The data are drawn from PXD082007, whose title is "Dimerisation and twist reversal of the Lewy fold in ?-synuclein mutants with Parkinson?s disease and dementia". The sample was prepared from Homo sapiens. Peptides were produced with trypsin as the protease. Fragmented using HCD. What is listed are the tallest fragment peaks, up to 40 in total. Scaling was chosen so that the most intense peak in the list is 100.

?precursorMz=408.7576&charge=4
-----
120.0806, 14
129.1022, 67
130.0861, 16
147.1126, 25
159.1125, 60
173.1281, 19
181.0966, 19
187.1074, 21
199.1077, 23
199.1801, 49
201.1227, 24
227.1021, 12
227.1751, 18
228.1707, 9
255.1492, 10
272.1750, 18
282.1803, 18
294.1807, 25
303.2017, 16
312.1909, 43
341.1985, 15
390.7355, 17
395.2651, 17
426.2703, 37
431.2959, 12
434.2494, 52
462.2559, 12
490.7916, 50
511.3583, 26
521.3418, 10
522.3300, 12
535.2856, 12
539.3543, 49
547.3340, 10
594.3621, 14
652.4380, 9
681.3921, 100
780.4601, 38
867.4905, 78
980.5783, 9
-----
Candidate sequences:
  KVPTIILSVSYKGVK - 0.99
Modifications: none
Monoisotopic mass: 1631.0022 Da
Error: -0.5 ppm
Bonds covered: 11 of 14
Protein match: Ankyrin repeat and sterile alpha motif domain-containing protein 1B (ANKS1B, Q7Z6G8)
Location: 1101-1115
Species: Homo sapiens
Observed mass: 1631.001 Da
Peaks accounted for: 129.1022 [y1-H2O]; 130.0861 [y1-NH3]; 147.1126 [y1]; 159.1125 [internal SV-CO]; 173.1281 [internal LS-CO]; 181.0966 [internal PT-H2O]; 187.1074 [internal SV]; 199.1077 [internal PT]; 199.1801 [internal II-CO]; 201.1227 [internal LS]; 227.1751 [internal II]; 228.1707 [b2]; 294.1807 [internal PTI-H2O]; 303.2017 [y3]; 312.1909 [internal PTI]; 341.1985 [y6^2+]; 390.7355 [y7^2+]; 426.2703 [b4]; 431.2959 [y4]; 434.2494 [y8^2+]; 490.7916 [y9^2+]; 511.3583 [a5]; 521.3418 [b5-H2O]; 522.3300 [b5-NH3]; 539.3543 [b5]; 547.3340 [y10^2+]; 594.3621 [y5]; 652.4380 [b6]; 681.3921 [y6]; 780.4601 [y7]; 867.4905 [y8]; 980.5783 [y9]